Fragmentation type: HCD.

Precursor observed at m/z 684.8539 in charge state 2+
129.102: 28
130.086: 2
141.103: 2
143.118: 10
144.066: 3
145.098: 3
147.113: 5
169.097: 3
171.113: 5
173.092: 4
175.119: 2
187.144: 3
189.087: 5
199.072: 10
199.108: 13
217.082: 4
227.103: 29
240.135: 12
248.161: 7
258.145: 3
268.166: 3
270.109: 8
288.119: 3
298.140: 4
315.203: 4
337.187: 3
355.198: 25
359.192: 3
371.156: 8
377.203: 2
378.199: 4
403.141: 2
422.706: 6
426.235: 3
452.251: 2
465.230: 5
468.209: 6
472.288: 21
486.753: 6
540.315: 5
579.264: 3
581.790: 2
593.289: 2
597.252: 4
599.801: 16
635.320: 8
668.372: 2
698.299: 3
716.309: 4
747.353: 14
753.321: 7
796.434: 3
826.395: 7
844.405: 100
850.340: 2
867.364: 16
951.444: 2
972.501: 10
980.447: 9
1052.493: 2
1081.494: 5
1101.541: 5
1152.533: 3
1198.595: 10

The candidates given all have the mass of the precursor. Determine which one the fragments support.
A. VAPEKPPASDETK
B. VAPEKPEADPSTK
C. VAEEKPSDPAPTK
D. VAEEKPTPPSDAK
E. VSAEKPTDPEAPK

A

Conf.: secure, 99%
Peaks accounted for:
* 844.41 = y8+
* 227.10 = internal PE
* 129.10 = y1-H2O+
* 355.20 = internal PEK
* 599.80 = y11++
* 747.35 = y7+
* 199.11 = internal PE-CO
* 240.14 = internal EK-H2O
* 972.50 = y9+
* 1198.60 = y11+
* 143.12 = a2+
* 371.16 = internal PASD
* 635.32 = y12++
* 826.40 = y8-H2O+
* 248.16 = y2+
* 422.71 = y8++
* 486.75 = y9++
* 468.21 = internal PPASD
* 147.11 = y1+
* 1101.54 = y10+
* 171.11 = b2+
* 597.25 = internal PPASDE
* 298.14 = internal APE
* 337.19 = internal PEK-H2O
* 258.15 = internal EK
* 426.24 = internal APEK
* 359.19 = y3-H2O+
* 579.26 = y5+
* 169.10 = internal AP
* 268.17 = b3+
* 377.20 = y3+
* 130.09 = y1-NH3+
* 452.25 = internal PEKP
* 141.10 = internal AP-CO